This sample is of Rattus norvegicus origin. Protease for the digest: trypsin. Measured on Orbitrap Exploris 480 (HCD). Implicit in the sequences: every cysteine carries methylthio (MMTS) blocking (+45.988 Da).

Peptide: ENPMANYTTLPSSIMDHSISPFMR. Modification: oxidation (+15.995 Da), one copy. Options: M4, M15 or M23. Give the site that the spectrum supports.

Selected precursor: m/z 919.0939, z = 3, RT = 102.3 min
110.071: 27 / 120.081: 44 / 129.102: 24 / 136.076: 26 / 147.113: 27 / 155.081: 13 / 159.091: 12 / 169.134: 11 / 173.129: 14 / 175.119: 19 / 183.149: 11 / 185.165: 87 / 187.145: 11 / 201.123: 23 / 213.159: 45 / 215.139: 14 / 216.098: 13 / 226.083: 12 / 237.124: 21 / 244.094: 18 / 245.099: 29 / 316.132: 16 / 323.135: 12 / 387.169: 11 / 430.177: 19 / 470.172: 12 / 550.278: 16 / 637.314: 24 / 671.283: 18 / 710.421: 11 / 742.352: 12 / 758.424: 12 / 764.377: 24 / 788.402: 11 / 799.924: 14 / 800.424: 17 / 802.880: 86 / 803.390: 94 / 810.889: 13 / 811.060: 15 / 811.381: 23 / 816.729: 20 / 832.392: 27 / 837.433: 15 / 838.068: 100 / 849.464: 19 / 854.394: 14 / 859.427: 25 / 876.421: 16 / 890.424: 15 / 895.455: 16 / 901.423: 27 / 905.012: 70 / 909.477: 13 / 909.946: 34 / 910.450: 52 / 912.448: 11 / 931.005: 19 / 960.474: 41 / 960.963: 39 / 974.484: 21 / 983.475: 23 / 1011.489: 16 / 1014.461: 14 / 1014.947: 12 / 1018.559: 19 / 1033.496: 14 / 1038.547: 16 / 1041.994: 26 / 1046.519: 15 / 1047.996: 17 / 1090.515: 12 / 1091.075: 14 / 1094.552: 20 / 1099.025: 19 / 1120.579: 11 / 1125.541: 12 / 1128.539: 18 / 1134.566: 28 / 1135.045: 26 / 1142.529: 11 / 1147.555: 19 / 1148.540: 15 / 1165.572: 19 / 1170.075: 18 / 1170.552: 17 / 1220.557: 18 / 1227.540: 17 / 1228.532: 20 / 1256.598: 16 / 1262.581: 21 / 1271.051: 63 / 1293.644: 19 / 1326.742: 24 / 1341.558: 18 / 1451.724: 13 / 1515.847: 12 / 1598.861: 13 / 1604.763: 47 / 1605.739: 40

M4 is the modified position, so the peptide reads ENPM[+15.9949]ANYTTLPSSIMDHSISPFMR. The fragment evidence, y14++ at 802.880, y17++ at 960.474 and y14 at 1604.763, agrees with M4 but not with M15. y14++ at 802.880, y17++ at 960.474 and y14 at 1604.763 can be explained by M4 but not by M23.

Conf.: 99%
Explained peaks:
y1 +R	175.119
y4 +PFM	550.278
y5 +S	637.314
y7 +SI	837.433
y8 +H	974.484
y10 +MD	1220.557
y14	1604.763
y14++	802.880
y15++ +L	859.427
y16++ +T	909.946
y17++ +T	960.474
y18++ +Y	1041.994
y19++ +N	1099.025
y22++ +PM[+15.9949]A	1256.598
y22+++	838.068
b2 +EN	244.094
y16-NH3++	901.423
y18-NH3++	1033.496
y19-NH3++	1090.515
y20-H2O++	1125.541
b2-H2O	226.083
b3-H2O	323.135
b4-H2O	470.172
a2	216.098
int. PM[+15.9949]A	316.132
int. NPM[+15.9949]A	430.177
Imm-H	110.071
Imm-F	120.081
Imm-Y	136.076
y16++ iso1	910.450